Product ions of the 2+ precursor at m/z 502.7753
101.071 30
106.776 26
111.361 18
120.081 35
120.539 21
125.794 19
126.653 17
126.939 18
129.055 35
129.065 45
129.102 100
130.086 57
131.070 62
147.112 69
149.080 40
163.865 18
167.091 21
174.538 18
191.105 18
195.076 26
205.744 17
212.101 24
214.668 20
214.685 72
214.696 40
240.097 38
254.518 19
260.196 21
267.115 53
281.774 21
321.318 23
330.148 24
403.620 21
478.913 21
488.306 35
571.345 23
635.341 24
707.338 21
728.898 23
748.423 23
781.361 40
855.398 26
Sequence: QQLM(+15.99)EVLK
P(correct): 99%
PTMs: oxidation on M4
Molecular formula: C43H77N11O14S
Intensity explained: 32%
Bonds covered: 5 of 7
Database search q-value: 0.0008
From protein: Myb-binding protein 1A (Mybbp1a, Q7TPV4)
Taxon: Mus musculus
Observed mass: 1003.536 Da
Residues whose order the peaks leave open: E5-V6
Identified fragments:
101.071 30 a1
106.776 26 unknown
111.361 18 unknown
120.081 35 unknown
120.539 21 unknown
125.794 19 unknown
126.653 17 unknown
126.939 18 unknown
129.055 35 unknown
129.065 45 unknown
129.102 100 y1-H2O
130.086 57 y1-NH3
131.070 62 unknown
147.112 69 y1
149.080 40 unknown
163.865 18 unknown
167.091 21 unknown
174.538 18 unknown
191.105 18 unknown
195.076 26 unknown
205.744 17 unknown
212.101 24 unknown
214.668 20 unknown
214.685 72 unknown
214.696 40 unknown
240.097 38 b2-NH3
254.518 19 unknown
260.196 21 y2
267.115 53 unknown
281.774 21 unknown
321.318 23 unknown
330.148 24 unknown
403.620 21 unknown
478.913 21 unknown
488.306 35 y4
571.345 23 y5-CH4SO
635.341 24 y5
707.338 21 unknown
728.898 23 unknown
748.423 23 y6
781.361 40 unknown
855.398 26 unknown

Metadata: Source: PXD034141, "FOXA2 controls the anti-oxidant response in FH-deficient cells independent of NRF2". The sample was sourced from Mus musculus. The proteins had been digested by trypsin. Instrument: Q Exactive HF (fragmentation by HCD).